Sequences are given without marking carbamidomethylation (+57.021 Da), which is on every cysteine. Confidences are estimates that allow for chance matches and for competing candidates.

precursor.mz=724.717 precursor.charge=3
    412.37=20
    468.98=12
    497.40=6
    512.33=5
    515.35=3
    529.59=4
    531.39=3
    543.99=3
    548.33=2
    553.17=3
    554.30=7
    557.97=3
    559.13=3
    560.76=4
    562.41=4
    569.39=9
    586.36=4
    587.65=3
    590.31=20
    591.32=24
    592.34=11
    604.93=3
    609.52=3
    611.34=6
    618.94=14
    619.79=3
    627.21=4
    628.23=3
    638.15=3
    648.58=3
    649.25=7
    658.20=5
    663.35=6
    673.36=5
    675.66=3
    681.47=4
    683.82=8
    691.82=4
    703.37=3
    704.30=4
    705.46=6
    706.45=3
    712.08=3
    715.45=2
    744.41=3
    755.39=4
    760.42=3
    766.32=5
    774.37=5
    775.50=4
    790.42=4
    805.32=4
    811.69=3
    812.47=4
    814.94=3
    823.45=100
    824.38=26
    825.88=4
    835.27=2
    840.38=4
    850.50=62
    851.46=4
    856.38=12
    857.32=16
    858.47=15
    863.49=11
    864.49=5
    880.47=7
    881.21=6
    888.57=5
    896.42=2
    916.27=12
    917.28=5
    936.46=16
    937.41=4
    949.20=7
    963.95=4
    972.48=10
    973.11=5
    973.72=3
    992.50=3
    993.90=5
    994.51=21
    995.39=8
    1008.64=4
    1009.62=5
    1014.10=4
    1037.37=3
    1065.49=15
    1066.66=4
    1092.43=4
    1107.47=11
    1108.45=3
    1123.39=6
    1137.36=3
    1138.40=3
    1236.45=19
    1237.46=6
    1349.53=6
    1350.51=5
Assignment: VEIAHIAEMIELPVDHVEK 0.99
Mods: none
Observed mass: 2171.129 Da
Annotated peaks:
mz,ion
512.33,y4
627.21,y5
823.45,y7
412.37,y7^2
936.46,y8
468.98,y8^2
1065.49,y9
590.31,y10^2
916.27,y16^2
972.48,y17^2
663.35,b6
863.49,b8
994.51,b9
1107.47,b10
1236.45,b11
618.94,b11^2
824.38,y7 13C
864.49,b8 13C
937.41,y8 13C
995.39,b9 13C
1066.66,y9 13C
1108.45,b10 13C
1237.46,b11 13C

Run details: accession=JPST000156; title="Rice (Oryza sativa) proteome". The sample was obtained from Oryza sativa. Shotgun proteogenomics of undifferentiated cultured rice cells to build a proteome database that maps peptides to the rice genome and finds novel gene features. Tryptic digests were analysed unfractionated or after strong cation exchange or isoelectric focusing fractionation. For digestion, trypsin was used. Instrument of acquisition: LTQ Orbitrap. Fragment tolerance: 0.5 m/z.